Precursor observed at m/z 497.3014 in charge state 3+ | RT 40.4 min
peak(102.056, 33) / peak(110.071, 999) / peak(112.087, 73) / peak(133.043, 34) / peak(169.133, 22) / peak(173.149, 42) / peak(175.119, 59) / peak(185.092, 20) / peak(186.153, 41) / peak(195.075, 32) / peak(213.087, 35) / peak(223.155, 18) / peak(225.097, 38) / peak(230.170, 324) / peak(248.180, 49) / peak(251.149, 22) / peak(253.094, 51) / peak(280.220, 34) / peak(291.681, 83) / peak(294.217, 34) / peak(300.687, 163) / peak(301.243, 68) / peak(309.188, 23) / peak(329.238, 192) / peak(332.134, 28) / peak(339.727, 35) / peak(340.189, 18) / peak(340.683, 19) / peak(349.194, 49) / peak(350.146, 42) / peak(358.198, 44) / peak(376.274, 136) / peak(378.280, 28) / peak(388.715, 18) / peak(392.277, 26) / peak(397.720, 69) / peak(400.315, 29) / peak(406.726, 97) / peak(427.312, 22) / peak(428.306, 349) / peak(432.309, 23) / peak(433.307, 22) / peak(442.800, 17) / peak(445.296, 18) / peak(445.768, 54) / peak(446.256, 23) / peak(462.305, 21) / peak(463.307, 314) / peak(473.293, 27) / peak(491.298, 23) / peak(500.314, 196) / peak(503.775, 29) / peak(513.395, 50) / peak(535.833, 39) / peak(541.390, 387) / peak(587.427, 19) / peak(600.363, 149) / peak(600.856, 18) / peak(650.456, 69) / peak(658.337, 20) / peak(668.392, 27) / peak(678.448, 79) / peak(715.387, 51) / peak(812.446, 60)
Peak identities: y1 +K[+229.1629] at 376.274 | y2 +S at 463.307 | y3 +H at 600.363 | y3(2+) at 300.687 | y4 +D at 715.387 | y4(2+) at 358.198 | y5 +P at 812.446 | y5(2+) at 406.726 | b1 +[+229.1629]-V at 329.238 | b2 +V at 428.306 | b3 +L at 541.390 | b4 +H at 678.448 | b4(2+) at 339.727 | b6(2+) +PD at 445.768 | y2-H2O at 445.296 | y3-H2O(2+) at 291.681 | y4-H2O(2+) at 349.194 | y5-H2O(2+) at 397.720 | a1 at 301.243 | a2 at 400.315 | a3 at 513.395 | a4 at 650.456 | parent-H2O(3+) at 491.298 | int(PD-CO) at 185.092 | int(PD) at 213.087 | int(LH-CO) at 223.155 | int(HS) at 225.097 | int(LH) at 251.149 | int(DH) at 253.094 | int(HPD) at 350.146 | imm(H) at 110.071 | cleaved tag at 230.170
Best candidate: [+229.1629]-VVLHPDHSK[+229.1629]
Probability correct: 0.99
Monoisotopic mass: 1488.8818 Da
Species: Bos taurus
Measured neutral mass: 1488.882 Da
Order taken from the database: none

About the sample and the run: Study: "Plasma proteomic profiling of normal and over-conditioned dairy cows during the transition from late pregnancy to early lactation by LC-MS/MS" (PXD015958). organism=Bos taurus. The enzyme used for digestion was trypsin. Recorded on Q Exactive Plus.